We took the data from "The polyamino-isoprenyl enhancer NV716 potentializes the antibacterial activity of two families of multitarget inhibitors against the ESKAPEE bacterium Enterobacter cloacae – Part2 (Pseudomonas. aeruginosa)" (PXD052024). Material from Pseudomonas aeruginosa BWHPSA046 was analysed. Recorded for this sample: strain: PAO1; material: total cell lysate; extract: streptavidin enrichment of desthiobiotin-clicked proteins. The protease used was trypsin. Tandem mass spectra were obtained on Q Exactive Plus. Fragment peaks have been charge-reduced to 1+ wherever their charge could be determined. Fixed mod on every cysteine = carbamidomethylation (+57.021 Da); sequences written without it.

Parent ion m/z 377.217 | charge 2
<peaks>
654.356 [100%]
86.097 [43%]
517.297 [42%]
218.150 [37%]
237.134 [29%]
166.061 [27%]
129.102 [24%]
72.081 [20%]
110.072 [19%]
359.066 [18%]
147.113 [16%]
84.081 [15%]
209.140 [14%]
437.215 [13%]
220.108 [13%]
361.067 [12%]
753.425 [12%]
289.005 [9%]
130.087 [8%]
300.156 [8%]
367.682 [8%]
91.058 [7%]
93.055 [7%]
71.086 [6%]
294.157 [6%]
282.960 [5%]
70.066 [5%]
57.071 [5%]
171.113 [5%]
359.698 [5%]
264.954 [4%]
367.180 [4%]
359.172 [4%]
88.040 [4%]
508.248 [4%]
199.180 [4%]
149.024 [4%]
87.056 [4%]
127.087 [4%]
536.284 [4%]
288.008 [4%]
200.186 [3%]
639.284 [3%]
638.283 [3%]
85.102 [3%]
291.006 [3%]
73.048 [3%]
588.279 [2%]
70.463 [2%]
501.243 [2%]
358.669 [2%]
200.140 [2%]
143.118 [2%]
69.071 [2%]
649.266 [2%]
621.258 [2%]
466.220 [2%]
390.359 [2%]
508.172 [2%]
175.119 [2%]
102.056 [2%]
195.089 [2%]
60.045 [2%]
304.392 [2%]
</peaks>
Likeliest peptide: VHGIEAK (confidence 90%)
Mods: none
Chemical formula: C33H56N10O10
Backbone bonds with an ion: 5 of 6
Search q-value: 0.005
Peak annotations:
  72.081 immonium V
  84.081 immonium K-NH3
  86.097 immonium L/I
  102.056 immonium E
  110.072 immonium H
  129.102 y1-H2O
  130.087 y1-NH3
  143.118 internal GI-CO
  147.113 y1
  171.113 internal GI
  195.089 internal HG
  200.140 y2-H2O
  209.140 a2
  218.150 y2
  237.134 b2
  294.157 b3
  300.156 internal GIE
  437.215 internal HGIE
  517.297 y5
  536.284 b5
  654.356 y6
  753.425 precursor